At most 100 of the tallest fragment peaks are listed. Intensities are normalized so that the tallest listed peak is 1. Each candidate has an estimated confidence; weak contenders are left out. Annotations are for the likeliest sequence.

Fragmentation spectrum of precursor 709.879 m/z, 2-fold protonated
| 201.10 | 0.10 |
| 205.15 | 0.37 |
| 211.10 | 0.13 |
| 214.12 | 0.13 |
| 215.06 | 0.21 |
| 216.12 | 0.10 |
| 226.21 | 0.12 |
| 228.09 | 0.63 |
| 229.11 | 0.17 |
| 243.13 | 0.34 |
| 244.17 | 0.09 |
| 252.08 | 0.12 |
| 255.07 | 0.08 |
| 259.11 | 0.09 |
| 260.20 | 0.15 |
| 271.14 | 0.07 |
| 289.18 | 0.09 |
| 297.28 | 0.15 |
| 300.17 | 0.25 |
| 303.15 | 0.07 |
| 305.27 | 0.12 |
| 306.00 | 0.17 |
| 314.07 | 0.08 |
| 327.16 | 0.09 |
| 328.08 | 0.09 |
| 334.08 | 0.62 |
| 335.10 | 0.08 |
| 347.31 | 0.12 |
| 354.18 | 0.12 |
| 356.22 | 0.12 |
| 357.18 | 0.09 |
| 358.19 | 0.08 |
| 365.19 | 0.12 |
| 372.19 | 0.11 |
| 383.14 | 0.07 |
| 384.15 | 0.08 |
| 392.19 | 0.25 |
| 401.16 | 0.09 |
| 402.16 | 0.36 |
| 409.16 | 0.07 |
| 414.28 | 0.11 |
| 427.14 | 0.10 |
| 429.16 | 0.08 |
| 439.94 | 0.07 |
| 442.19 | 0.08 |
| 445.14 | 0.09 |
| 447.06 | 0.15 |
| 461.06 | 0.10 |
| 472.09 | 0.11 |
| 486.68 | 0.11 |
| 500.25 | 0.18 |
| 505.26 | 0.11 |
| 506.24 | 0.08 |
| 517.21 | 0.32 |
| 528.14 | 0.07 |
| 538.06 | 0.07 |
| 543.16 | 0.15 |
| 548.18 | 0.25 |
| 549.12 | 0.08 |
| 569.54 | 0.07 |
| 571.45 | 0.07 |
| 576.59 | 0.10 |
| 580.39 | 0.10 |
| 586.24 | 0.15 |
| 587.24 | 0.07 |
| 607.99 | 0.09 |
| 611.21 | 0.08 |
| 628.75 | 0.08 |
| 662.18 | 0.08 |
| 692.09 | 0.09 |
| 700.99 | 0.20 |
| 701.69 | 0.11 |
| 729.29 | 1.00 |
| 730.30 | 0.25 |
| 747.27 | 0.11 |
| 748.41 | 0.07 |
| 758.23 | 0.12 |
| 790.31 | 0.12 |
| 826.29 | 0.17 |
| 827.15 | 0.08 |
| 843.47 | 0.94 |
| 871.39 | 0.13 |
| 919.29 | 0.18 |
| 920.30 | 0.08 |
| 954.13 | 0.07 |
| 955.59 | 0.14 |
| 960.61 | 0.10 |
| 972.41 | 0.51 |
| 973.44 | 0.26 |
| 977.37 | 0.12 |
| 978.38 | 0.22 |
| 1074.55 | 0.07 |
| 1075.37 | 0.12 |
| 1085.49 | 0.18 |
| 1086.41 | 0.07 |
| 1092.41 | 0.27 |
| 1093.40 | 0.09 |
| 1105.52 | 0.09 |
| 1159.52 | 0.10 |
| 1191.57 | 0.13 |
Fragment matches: y2-17 at 243.13 | y5 at 548.18 | p-18(2+) at 700.99 | b5 at 500.25 | y8 at 919.29 | y2 at 260.20 | b8 at 871.39 | b7 at 758.23 | y7 at 790.31 | y3 at 347.31 | y4 at 461.06 | b11 at 1159.52 | y10 at 1105.52 | b4 at 401.16 | y8 13C at 920.30 | y5 13C at 549.12 | b4-17 at 384.15 | b3 at 314.07 | b6-18 at 611.21 | b4-18 at 383.14
Peptide candidates:
1. KGQSVEEISNSLK 99%
Mods: none
Intensity explained: 17%
Backbone bonds with an ion: 9 of 12
Protein match: Phosphoserine phosphatase RsbX (rsbX, P17906)
Residues: 169-181
Protein's organism: Bacillus subtilis
Neutral mass: 1417.743 Da
Order not fixed by the main ion series: K1-Q3, L12-K13

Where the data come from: Species sampled: Bacillus subtilis subsp. subtilis NCIB 3610 = ATCC 6051 = DSM 10. The sample: strain: NCIB 3610; material: pellicle biofilm cells; time: 32 h. The digesting enzyme was trypsin. The peptide ions were fragmented by HCD. Expect fragment mass errors of up to 0.5 m/z.